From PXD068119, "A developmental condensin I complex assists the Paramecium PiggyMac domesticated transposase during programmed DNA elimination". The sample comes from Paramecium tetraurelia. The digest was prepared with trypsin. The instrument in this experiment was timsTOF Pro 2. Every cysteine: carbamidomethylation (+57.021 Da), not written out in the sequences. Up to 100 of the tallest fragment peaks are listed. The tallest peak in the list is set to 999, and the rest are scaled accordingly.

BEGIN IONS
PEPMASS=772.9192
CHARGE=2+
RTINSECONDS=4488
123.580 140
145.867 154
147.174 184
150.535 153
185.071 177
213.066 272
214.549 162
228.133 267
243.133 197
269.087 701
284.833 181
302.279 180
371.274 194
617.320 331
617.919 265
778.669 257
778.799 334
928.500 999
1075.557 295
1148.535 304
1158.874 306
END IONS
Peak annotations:
mz,ion
1075.557,y10
243.133,b2
617.320,b5
928.500,b8
Top hit: ELLNFPTLAVENGK
Match confidence: 0.90
PTMs: none
Elemental formula: C70H113N17O22
Mass error: -0.5 ppm
Share of listed intensity explained: 30%
Backbone bonds with an ion: 4 of 13
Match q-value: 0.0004
Measured neutral mass: 1543.824 Da